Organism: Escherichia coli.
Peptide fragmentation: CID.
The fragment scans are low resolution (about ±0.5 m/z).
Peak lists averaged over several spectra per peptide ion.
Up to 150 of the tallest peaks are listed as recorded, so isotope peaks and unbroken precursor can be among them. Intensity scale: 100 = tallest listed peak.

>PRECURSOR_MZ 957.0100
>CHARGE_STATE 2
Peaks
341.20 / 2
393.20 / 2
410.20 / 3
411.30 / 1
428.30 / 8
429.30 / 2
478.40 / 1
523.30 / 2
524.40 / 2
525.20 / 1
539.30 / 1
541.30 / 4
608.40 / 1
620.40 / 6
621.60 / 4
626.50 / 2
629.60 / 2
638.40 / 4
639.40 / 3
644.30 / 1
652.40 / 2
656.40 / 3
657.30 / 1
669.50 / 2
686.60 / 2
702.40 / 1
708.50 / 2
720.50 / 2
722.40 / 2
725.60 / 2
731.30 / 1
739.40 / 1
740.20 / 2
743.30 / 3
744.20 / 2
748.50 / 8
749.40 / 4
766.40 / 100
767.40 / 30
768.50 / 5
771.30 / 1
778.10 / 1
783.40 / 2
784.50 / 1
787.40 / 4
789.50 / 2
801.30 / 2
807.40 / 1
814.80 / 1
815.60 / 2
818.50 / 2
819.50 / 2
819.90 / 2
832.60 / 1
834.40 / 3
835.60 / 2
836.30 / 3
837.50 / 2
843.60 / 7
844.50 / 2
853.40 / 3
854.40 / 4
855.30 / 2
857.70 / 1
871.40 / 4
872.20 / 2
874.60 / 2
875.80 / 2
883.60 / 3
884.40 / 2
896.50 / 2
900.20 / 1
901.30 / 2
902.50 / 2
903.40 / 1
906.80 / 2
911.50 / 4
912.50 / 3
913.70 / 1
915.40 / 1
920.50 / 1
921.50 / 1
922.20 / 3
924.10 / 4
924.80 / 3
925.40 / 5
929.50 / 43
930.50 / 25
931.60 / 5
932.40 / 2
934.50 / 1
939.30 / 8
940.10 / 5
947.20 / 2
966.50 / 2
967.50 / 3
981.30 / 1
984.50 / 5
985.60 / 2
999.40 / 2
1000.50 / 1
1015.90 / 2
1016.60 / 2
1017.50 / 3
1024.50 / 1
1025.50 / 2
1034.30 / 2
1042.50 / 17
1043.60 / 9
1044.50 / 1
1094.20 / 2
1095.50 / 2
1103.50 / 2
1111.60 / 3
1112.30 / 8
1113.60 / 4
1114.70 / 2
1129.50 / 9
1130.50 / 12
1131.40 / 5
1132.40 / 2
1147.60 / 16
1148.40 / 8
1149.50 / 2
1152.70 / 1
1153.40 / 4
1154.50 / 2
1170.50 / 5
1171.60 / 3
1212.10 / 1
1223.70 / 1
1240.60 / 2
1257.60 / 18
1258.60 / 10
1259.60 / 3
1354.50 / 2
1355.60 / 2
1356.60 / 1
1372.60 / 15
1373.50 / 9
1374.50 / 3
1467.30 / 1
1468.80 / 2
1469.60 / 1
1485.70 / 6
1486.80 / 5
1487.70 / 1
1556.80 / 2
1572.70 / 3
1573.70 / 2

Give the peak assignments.
y7+ 766.40, y8+ +Y 929.50, y9+ +L 1042.50, y10+ +Q 1170.50, y11+ +S 1257.60, y12+ +D 1372.60, b6+ 656.40, b7+ +S 743.30, b8+ +Q 871.40, b9+ +L 984.50, b10+ +Y 1147.60, y7-H2O+ 748.50, y8-H2O+ 911.50, b6-H2O+ 638.40, b8-H2O+ 853.40, b8-NH3+ 854.40, b9-NH3+ 967.50, b10-H2O+ 1129.50, b10-NH3+ 1130.50, b6+ iso1 657.30, y7+ iso1 767.40, b8-NH3+ iso1 855.30, y8+ iso1 930.50, b9+ iso1 985.60, y9+ iso1 1043.60, b10-NH3+ iso1 1131.40, b10+ iso1 1148.40, y10+ iso1 1171.60, y11+ iso1 1258.60, y12+ iso1 1373.50

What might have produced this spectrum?
LNLSLDSQLYPQISGHK, 0.99

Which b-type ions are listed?
b6, b7, b8, b9 and b10.